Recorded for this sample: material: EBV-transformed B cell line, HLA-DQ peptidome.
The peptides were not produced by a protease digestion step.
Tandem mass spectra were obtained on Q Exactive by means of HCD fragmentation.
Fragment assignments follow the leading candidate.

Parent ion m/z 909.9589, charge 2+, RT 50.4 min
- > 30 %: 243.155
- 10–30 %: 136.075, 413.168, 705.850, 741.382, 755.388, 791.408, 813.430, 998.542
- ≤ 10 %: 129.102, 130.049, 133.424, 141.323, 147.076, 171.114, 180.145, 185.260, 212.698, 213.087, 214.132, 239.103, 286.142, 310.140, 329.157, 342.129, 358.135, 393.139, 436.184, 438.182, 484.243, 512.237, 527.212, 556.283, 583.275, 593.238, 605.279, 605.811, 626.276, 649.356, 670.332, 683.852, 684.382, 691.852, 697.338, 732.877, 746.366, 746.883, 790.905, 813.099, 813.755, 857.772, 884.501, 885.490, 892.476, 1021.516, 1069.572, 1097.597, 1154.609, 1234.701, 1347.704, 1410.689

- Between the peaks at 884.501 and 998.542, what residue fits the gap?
  The interval measures 114.041 and matches asparagine (N), residue mass 114.043.

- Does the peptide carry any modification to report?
  No, nothing to report.

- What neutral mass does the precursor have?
  1817.903 Da [(m/z − 1.00728) × 2].

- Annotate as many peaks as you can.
  136.075 -> Y immonium, 214.132 -> b2, 239.103 -> y2, 310.140 -> y3, 329.157 -> b3, 342.129 -> PDE internal, 413.168 -> PDEA internal, 512.237 -> PDEAV internal, 556.283 -> b5, 583.275 -> PDEAVA internal, 605.811 -> b11^2+, 670.332 -> b12^2+, 684.382 -> b6, 697.338 -> b13-NH3^2+, 705.850 -> b13^2+, 746.883 -> b14-NH3^2+, 755.388 -> b14^2+, 790.905 -> b15^2+, 791.408 -> b15^2+ iso1, 884.501 -> b8, 998.542 -> b9, 1410.689 -> b13

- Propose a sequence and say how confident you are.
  {"GRDLNKSINPDEAVAYG": "90%"}